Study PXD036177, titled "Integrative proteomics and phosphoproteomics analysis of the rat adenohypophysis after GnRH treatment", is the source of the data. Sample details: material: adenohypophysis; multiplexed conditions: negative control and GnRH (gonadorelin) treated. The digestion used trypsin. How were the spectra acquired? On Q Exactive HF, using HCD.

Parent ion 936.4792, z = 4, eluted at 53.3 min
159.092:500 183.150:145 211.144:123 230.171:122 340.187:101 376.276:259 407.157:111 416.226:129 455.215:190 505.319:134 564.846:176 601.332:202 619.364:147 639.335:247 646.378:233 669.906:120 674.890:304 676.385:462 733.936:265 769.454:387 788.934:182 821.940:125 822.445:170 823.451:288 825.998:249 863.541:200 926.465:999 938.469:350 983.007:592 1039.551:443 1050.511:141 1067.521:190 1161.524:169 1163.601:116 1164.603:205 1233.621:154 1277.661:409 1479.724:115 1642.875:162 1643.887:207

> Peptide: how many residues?
The peptide is 26 residues long.

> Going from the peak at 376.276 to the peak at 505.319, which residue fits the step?
Gap 129.043: glutamate (E), residue mass 129.043.

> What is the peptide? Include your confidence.
(tmt)-FK(tmt)EPPAYGPMC(cam)DILWSDPLEDFGNEK(tmt) [0.99]

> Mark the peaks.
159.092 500 immonium W
183.150 145 internal-PL-CO
211.144 123 internal-PL
230.171 122 whole tag
340.187 101 internal-PLE
376.276 259 y1
407.157 111 unassigned
416.226 129 unassigned
455.215 190 internal-DPLE
505.319 134 y2
564.846 176 b6++
601.332 202 unassigned
619.364 147 y3
639.335 247 y9++
646.378 233 b7++
669.906 120 unassigned
674.890 304 b8++
676.385 462 y4
733.936 265 unassigned
769.454 387 unassigned
788.934 182 b10++
821.940 125 unassigned
822.445 170 unassigned
823.451 288 y5
825.998 249 unassigned
863.541 200 b3
926.465 999 b12++
938.469 350 unassigned
983.007 592 b13++
1039.551 443 b14++
1050.511 141 unassigned
1067.521 190 y7
1161.524 169 unassigned
1163.601 116 unassigned
1164.603 205 unassigned
1233.621 154 b17++
1277.661 409 y9
1479.724 115 y11
1642.875 162 unassigned
1643.887 207 unassigned

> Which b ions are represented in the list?
b3, b6, b7, b8, b10, b12, b13, b14 and b17.

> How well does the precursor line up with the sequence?
Calculated m/z 936.4740 implies an error of +5.6 ppm.